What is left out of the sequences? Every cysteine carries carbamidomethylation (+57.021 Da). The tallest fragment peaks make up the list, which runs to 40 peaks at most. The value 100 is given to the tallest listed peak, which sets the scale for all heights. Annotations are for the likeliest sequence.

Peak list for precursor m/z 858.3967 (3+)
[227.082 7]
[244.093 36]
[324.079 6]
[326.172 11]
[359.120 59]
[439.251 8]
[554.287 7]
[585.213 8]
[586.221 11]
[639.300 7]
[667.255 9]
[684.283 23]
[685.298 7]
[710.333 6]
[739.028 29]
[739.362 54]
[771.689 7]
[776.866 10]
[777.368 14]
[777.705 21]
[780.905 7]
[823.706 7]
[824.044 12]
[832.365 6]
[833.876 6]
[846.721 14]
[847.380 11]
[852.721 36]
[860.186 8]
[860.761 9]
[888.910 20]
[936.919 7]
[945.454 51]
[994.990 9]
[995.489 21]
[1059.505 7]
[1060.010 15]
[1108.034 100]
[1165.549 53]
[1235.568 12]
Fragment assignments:
| m/z | ion |
|---|---|
| 1108.03 | y(19)++ |
| 359.12 | b(3) |
| 739.36 | y(19)+++ isotope |
| 1165.55 | y(20)++ |
| 945.45 | y(16)++ |
| 852.72 | precursor-NH3+++ |
| 244.09 | b(2) |
| 739.03 | y(19)+++ |
| 684.28 | b(6) |
| 777.71 | y(20)+++ isotope |
| 995.49 | y(17)++ isotope |
| 888.91 | y(15)++ |
| 1060.01 | y(18)++ isotope |
| 777.37 | y(20)+++ |
| 326.17 | int. PEV |
| 994.99 | y(17)++ |
| 667.26 | b(6)-NH3 |
| 585.21 | b(5) |
| 439.25 | int. PEVI |
| 1059.51 | y(18)++ |
| 710.33 | y(12)++ |
| 832.37 | y(14)++ |
Candidate: NEDPEVILDEMEQGVEGHNYKK
Confidence in the match: 90%
Other candidates: none in contention
PTMs: none
Calculated mass: 2572.1751 Da
Error: -2.7 ppm
Share of listed intensity explained: 79%
Bonds covered: 8 of 21
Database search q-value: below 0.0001
Observed mass: 2572.168 Da
Residues whose order the peaks leave open: N1-E2, D9-E10, M11-K22

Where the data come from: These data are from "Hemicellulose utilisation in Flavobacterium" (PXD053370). The sample derives from Flavobacterium sp. F52. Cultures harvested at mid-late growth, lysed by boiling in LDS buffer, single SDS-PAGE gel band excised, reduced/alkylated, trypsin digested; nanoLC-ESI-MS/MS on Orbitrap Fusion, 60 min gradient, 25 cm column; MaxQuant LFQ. The sample: strain: DSM2064 (UW101); material: whole cells; medium: minimal A medium with glucose. Peptides were generated by digestion with trypsin. Instrument: Orbitrap Fusion.